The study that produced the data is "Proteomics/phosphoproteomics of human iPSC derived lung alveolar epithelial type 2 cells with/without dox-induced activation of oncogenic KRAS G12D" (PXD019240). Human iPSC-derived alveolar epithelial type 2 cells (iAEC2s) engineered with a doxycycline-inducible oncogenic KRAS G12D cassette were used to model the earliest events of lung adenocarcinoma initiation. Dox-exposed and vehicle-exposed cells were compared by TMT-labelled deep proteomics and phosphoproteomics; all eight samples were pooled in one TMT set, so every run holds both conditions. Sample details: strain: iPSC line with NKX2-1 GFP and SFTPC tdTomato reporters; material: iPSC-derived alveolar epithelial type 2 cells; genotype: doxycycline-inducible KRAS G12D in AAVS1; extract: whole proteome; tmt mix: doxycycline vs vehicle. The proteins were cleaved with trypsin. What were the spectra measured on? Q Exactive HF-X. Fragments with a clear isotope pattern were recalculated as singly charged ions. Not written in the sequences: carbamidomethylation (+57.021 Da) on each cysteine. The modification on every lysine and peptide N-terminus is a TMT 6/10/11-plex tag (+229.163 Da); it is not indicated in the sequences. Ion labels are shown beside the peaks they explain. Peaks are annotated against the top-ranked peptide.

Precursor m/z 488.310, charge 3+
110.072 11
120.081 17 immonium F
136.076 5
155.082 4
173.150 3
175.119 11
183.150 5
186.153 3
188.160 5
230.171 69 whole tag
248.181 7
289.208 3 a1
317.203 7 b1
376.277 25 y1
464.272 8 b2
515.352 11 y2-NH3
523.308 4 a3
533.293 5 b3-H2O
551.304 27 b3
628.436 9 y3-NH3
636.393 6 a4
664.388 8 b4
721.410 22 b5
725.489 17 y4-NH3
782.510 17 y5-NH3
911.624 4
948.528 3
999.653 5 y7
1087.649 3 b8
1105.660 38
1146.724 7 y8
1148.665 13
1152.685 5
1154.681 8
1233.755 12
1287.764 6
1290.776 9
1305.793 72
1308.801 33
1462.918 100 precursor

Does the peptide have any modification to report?
The answer is no.

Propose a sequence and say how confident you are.
SFSLGPLRK
Conf.: very strong, 99%

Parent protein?
Interferon-induced protein with tetratricopeptide repeats 5 (IFIT5, Q13325), residues 198 to 206.